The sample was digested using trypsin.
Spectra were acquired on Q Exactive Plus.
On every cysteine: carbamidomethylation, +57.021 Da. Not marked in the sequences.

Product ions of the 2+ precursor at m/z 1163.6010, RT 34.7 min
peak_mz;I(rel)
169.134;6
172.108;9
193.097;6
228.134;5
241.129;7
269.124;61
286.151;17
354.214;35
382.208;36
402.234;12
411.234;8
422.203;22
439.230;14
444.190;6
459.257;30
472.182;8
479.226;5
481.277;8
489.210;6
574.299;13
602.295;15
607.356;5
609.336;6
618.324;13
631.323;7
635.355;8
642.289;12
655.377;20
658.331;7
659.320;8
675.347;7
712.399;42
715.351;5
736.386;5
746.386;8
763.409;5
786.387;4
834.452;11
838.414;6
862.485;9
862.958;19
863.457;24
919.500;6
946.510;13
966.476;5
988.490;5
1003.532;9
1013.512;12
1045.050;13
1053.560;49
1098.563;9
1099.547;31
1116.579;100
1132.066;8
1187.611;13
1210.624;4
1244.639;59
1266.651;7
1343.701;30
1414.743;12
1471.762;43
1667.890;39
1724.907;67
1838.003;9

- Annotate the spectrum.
  402.234 (y4), 459.257 (y5 +G), 655.377 (y7 +PV), 712.399 (y8 +G), 946.510 (y10 +PH), 1003.532 (y11 +G), 1116.579 (y12 +P[+15.9949]), 1187.611 (y13 +A), 1244.639 (y14 +G), 1343.701 (y15 +V), 1414.743 (y16 +A), 1471.762 (y17 +G), 736.386 (y17(2+)), 1667.890 (y19 +PV), 834.452 (y19(2+)), 1724.907 (y20 +G), 862.958 (y20(2+)), 1838.003 (y21 +I), 919.500 (y21(2+)), 1053.560 (y24(2+) +PGN), 489.210 (b5), 602.295 (b6 +I), 659.320 (b7 +G), 1210.624 (b14), 1098.563 (y12-H2O), 1099.547 (y12-NH3), 1045.050 (y24-NH3(2+)), 472.182 (b5-NH3), 642.289 (b7-NH3), 838.414 (b9-NH3), 966.476 (b11-NH3), 193.097 (a2), 574.299 (a6), 631.323 (a7), 228.134 (internal-NI), 269.124 (internal-PGN), 382.208 (internal-PGNI), 439.230 (internal-PGNIG), 481.277 (internal-PVGAVG), 863.457 (y20(2+)+i)

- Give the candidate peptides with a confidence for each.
  #1 GYPGNIGPVGAVGAP[+15.9949]GPHGPVGPTGK: 0.90

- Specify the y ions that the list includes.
  y4, y5, y7, y8, y10, y11, y12, y13, y14, y15, y16, y17, y19, y20, y21 and y24.

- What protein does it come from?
  Collagen alpha-2(I) chain (COL1A2, O46392), residues 949 to 974.